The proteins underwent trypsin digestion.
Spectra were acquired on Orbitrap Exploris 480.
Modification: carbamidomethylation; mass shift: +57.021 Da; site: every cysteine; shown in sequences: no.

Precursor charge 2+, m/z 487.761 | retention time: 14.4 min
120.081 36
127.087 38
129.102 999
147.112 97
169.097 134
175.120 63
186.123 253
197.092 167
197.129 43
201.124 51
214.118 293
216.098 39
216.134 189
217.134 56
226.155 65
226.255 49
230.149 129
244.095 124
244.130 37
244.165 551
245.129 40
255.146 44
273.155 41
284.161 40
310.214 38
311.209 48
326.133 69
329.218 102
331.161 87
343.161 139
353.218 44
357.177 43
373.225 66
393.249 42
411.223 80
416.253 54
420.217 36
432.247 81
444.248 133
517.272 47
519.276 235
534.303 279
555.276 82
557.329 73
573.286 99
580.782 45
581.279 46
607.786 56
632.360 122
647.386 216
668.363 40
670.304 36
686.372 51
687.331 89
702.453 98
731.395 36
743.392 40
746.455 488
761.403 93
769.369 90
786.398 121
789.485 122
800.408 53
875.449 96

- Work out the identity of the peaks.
  186.123 is a2, 197.092 is b2-17, 214.118 is b2, 311.209 is int(LSK-18), 326.133 is b3-17, 329.218 is int(LSK), 331.161 is int(SKD), 343.161 is b3, 357.177 is int(NEL), 432.247 is y4, 444.248 is int(LSKD), 519.276 is y5, 632.360 is y6, 743.392 is y7-18, 761.403 is y7, 769.369 is b7-17, 786.398 is b7, 875.449 is y8

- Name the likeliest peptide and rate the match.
  VNELSKDIG, probability 99%

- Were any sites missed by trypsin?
  Yes; the enzyme missed 1, after K6.

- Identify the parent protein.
  Alpha-S1-casein (CSN1S1, P02662, Bos taurus), residues 52 to 60.

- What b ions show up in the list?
  b2, b3 and b7.

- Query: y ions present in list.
  y4, y5, y6, y7 and y8.